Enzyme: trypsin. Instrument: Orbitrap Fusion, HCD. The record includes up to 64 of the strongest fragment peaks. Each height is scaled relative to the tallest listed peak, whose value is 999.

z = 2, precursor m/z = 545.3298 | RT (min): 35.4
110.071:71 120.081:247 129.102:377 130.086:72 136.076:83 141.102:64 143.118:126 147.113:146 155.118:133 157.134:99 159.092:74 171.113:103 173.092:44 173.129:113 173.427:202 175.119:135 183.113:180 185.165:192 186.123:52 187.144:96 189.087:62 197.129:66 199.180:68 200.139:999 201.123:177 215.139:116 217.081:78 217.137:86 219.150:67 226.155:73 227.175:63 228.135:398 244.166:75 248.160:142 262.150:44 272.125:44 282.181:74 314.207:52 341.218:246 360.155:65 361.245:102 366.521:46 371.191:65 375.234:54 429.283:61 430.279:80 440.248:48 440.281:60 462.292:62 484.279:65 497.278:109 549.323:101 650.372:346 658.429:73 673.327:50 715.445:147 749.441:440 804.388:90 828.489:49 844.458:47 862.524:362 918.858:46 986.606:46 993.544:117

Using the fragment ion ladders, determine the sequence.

In neutral form, the 2+ precursor at m/z 545.3298 has a mass of 1088.645 Da.

y ladder (C-terminus first), start = water + proton (19.018):
y1 147.113: +128.095 = K
y2 248.160: +101.047 = T
y3 361.245: +113.085 = L/I
y4 462.292: +101.047 = T
y5 549.323: +87.031 = S
y6 650.372: +101.049 = T
y7 749.441: +99.069 = V
y8 862.524: +113.083 = L/I
Step from the final y ion to the whole peptide (MH+): 227.13 = a gap, perhaps A + R, or L/I + N, or Q + V

b ladder as read from the N-terminus, with a proton (1.007) as the base:
b2 228.135: +227.128 = a gap, perhaps A + R, or L/I + N, or Q + V
b3 341.218: +113.083 = L/I

These singly charged ions give only part of the sequence: [227.128 Da]LVTSTLTK. L is written for L/I.

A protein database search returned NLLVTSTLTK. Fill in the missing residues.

NL accounts for the 227.128 gap (calc. 227.127).
Whole peptide: calculated 1088.644 Da, measured 1088.645.

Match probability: 99%
Ion assignments: y1-18 (129.102) | y1-17 (130.086) | y1 (147.113) | int(VT-28) (173.129) | int(VT-18) (183.113) | int(TL-28) (187.144) | int(TS) (189.087) | int(TL-18) (197.129) | int(LL-28) (199.180) | a2 (200.139) | int(VT) (201.123) | int(TL) (215.139) | int(LL) (227.175) | b2 (228.135) | y2 (248.160) | int(LVT) (314.207) | b3 (341.218) | y3 (361.245) | y4 (462.292) | y5 (549.323) | y6 (650.372) | y7 (749.441) | y8 (862.524)